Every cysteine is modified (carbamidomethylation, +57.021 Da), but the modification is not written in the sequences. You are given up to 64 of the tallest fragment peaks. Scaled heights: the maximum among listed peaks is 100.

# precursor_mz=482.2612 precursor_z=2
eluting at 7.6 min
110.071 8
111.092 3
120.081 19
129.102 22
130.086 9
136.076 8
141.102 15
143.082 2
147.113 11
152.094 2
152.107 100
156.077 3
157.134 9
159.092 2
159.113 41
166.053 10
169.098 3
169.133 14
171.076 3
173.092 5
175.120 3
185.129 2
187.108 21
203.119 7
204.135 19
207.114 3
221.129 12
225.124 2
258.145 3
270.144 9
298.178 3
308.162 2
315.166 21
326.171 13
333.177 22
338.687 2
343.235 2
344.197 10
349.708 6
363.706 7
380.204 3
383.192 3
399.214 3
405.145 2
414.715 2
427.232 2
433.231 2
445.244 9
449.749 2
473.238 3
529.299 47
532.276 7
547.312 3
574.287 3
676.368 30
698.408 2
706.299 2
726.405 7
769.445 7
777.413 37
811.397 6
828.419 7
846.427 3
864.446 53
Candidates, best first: {"VSTFK(+68.03)EGK": 0.99}
Modifications: crotonylation on K5
Molecular formula: C44H70N10O14
Calculated monoisotopic mass: 962.5073 Da
Matched intensity: 60%
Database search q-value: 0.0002
Protein: Pyruvate kinase II (pykA, P21599)
Location: 78-85
Taxon: Escherichia coli
Order not fixed by the main ion series: none
Assigned peaks:
120.08,immonium F
129.10,y1-H2O
130.09,y1-NH3
147.11,y1
159.11,a2
169.10,b2-H2O
187.11,b2
204.14,y2
270.14,b3-H2O
298.18,internal K(+68.03)E-CO
308.16,internal K(+68.03)E-H2O
315.17,y3-H2O
326.17,internal K(+68.03)E
333.18,y3
338.69,y5²⁺
344.20,internal FK(+68.03)
380.20,y6-H2O²⁺
383.19,internal K(+68.03)EG
427.23,internal TFK(+68.03)-H2O
445.24,internal TFK(+68.03)
473.24,internal FK(+68.03)E
529.30,y4
532.28,internal STFK(+68.03)
574.29,internal TFK(+68.03)E
676.37,y5
777.41,y6
864.45,y7

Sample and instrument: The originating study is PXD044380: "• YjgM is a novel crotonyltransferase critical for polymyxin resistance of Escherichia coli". The material is from Escherichia coli. Sample conditions: material: whole-cell protein; genotype: wild type; extract: crotonyl-lysine peptide enrichment. Proteolysis was carried out with trypsin. Peptides were fragmented with HCD and the spectra were recorded on Q Exactive.